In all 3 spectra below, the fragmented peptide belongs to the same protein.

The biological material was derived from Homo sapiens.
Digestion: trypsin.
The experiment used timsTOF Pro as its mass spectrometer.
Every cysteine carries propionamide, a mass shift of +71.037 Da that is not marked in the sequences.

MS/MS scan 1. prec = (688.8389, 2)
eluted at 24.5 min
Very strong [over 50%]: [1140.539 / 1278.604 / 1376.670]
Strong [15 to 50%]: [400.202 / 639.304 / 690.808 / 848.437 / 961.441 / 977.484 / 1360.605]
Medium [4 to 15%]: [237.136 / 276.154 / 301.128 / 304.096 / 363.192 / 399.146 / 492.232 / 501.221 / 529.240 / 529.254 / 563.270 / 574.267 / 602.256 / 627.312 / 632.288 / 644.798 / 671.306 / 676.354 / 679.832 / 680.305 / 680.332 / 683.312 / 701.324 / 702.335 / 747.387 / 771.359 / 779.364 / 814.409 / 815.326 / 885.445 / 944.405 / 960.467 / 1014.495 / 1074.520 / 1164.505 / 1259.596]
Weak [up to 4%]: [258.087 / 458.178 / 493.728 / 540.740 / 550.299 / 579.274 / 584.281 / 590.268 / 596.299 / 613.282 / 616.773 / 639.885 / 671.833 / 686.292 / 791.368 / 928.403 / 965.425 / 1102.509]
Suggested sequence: VHYETALAESEK
Probability correct: 0.99
Close rivals: none
Fragment annotation: 237.136: b2 | 276.154: y2 | 301.128: int. HY | 363.192: y3 | 400.202: b3 | 492.232: y4 | 529.240: b4 | 563.270: y5 | 639.304: y11++ | 676.354: y6 | 679.832: parent-H2O++ | 680.332: parent-NH3++ | 683.312: b6-H2O | 701.324: b6 | 747.387: y7 | 814.409: b7 | 848.437: y8 | 885.445: b8 | 960.467: y9-NH3 | 977.484: y9 | 1014.495: b9 | 1140.539: y10 | 1259.596: y11-H2O | 1376.670: parent

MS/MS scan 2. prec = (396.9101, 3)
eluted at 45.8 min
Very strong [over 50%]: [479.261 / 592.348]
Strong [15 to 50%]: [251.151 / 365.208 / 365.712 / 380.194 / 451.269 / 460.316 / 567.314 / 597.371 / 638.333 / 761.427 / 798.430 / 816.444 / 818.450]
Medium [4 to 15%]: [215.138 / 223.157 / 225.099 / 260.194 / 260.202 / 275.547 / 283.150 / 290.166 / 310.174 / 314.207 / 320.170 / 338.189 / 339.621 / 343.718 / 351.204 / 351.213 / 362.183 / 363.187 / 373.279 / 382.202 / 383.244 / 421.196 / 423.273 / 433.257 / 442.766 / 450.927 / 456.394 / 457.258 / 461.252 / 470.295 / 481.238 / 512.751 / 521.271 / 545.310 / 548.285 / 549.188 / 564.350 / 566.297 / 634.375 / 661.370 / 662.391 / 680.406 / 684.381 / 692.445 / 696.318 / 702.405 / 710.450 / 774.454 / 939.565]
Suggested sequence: HLEVLHSLLK
Probability correct: 0.99
Close rivals: none
Fragment annotation: 223.157: a2 | 225.099: int. HS | 251.151: b2 | 260.194: y2 | 314.207: int. SLL | 362.183: b3-H2O | 365.208: b6++ | 373.279: y3 | 380.194: b3 | 451.269: a4 | 460.316: y4 | 461.252: b4-H2O | 479.261: b4 | 564.350: a5 | 592.348: b5 | 597.371: y5 | 692.445: y6-H2O | 710.450: y6 | 798.430: b7-H2O | 816.444: b7

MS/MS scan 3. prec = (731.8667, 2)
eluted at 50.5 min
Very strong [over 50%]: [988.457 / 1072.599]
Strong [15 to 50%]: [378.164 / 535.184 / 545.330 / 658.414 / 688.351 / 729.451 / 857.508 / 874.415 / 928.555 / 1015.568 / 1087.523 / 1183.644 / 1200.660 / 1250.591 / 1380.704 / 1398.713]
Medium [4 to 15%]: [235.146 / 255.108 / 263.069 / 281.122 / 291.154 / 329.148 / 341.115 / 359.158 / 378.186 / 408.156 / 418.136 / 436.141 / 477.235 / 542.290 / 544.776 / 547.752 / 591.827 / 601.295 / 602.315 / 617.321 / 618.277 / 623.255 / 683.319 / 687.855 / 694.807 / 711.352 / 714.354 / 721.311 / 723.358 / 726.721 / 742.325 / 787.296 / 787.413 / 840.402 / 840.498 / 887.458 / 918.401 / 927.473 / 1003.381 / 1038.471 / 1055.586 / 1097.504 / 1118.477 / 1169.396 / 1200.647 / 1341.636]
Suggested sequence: DM(ox)QGSAQALAEVVK
Probability correct: 0.99
Close rivals: none
Fragment annotation: 263.069: b2 | 535.184: b5 | 545.330: y5 | 591.827: y12-H2O++ | 658.414: y6 | 723.358: parent-NH3++ | 729.451: y7 | 787.296: b8-H2O | 857.508: y8 | 918.401: b9 | 928.555: y9 | 1015.568: y10 | 1055.586: y11-NH3 | 1072.599: y11 | 1118.477: b11 | 1183.644: y12-NH3 | 1200.660: y12

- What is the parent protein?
  Dystonin (DST, Q03001).